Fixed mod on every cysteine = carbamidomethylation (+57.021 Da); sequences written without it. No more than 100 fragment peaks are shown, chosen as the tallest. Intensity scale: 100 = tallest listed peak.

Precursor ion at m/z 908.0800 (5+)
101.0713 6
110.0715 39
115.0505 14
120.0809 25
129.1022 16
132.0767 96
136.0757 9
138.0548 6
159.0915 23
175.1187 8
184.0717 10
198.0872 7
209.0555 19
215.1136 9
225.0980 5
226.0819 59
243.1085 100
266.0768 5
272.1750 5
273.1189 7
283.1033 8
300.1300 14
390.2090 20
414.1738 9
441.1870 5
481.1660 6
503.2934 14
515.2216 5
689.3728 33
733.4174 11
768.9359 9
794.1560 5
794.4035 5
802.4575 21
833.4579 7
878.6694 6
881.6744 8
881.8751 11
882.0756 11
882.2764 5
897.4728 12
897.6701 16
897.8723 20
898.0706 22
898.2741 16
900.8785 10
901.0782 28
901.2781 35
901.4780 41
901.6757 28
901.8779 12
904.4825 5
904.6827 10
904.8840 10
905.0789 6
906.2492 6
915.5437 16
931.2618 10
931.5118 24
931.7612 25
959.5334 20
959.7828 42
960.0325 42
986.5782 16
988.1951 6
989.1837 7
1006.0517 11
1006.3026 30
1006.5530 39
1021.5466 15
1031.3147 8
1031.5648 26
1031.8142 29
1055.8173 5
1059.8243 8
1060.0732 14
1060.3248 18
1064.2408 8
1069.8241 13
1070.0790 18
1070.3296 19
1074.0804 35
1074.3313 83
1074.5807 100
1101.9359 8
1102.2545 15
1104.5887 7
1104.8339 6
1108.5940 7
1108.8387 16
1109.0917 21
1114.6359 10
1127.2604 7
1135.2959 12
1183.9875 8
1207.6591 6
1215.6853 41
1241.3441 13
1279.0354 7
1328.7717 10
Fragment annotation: y1 175.12, y3 390.21, y4 503.29, y5 689.37, y6 802.46, y7 915.54, y8 986.58, y9 1114.64, y10 1215.69, y11 1328.77, y12++ 733.42, y13++ 768.94, y14++ 833.46, y26+++ 1021.55, y27+++ 1064.24, y28+++ 1101.94, y30+++ 1183.99, y31+++ 1207.66, y32+++ 1241.34, y33+++ 1279.04, b2 243.11, b3 300.13, b4 414.17, b5 515.22, b19++ 1074.58, b2-H2O 225.10, b2-NH3 226.08, b3-NH3 283.10, a2 215.11, precursor-NH3^5 904.48, int(GNT) 273.12, immonium Q 101.07, immonium H 110.07, immonium F 120.08, immonium Y 136.08, immonium W 159.09, precursor-NH3^5 iso1 904.68, precursor-NH3^5 iso2 904.88, precursor-NH3^5 iso3 905.08
Possible identities:
1. NQGNTWLTAFVLKTFAQARAYIFIDEAHITQALIWLSQR via the M+1 peak, probability 60%
2. NQGNTWLTAFVLKTFAQ(+0.98)ARAYIFIDEAHITQALIWLSQR, probability 25%
Deamidation and a 13C precursor both add about 1 Da.
Protein: Alpha-2-macroglobulin (A2M, P01023); Species: Homo sapiens; Neutral mass: 4535.364 Da (M+1 peak)

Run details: The specimen is from Homo sapiens. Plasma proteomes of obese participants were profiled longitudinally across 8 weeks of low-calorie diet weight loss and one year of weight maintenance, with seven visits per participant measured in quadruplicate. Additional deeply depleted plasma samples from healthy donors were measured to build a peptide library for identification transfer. Recorded for this sample: material: blood plasma; clinical group: obesity; extract: undepleted plasma digest. Digest: trypsin. Tandem mass spectra were obtained by HCD.